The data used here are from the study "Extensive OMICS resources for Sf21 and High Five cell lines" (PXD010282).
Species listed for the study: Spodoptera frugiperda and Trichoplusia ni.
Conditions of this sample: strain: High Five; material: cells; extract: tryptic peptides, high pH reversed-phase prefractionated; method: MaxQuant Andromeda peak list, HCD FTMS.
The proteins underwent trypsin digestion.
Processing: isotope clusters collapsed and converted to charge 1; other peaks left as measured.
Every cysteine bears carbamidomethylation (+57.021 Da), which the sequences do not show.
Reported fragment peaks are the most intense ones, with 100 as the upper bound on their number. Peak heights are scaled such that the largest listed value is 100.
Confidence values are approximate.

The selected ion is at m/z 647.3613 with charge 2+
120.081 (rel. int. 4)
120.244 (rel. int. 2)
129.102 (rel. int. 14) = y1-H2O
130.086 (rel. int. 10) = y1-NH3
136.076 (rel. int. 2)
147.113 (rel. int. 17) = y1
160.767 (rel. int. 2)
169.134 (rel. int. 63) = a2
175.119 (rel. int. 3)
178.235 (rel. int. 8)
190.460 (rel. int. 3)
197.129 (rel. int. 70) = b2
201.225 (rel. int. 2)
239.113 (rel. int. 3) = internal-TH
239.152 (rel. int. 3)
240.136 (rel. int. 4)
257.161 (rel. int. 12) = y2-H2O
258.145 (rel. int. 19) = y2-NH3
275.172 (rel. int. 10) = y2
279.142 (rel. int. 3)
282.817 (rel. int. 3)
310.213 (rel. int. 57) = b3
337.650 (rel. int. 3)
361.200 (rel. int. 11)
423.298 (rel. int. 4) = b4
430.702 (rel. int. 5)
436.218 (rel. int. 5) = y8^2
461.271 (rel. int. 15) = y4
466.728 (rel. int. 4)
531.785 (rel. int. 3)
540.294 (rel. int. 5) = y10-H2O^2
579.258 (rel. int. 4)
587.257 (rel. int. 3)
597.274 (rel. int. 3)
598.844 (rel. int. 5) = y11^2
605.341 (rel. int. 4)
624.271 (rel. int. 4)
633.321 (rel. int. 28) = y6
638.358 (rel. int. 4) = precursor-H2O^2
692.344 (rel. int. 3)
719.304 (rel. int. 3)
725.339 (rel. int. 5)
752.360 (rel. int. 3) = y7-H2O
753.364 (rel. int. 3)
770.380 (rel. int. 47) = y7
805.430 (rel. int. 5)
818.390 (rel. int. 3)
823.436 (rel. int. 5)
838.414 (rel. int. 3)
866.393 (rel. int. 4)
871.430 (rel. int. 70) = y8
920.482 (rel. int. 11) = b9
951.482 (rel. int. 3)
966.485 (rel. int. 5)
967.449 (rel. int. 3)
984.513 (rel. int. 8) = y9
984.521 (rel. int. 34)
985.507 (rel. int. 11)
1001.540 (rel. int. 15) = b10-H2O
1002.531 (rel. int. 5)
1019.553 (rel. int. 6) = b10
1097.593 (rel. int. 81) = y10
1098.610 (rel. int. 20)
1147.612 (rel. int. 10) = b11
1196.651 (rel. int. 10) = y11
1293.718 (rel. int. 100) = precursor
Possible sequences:
1) PVLLTHGDSVQK (99%)
Molecular formula: C57H96N16O18
Monoisotopic mass: 1292.7089 Da
Mass error: -0.6 ppm
Intensity explained: 78%
Bonds covered: 10 of 11
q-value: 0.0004
Measured neutral mass: 1292.708 Da
Cleavage: one end was not made by the enzyme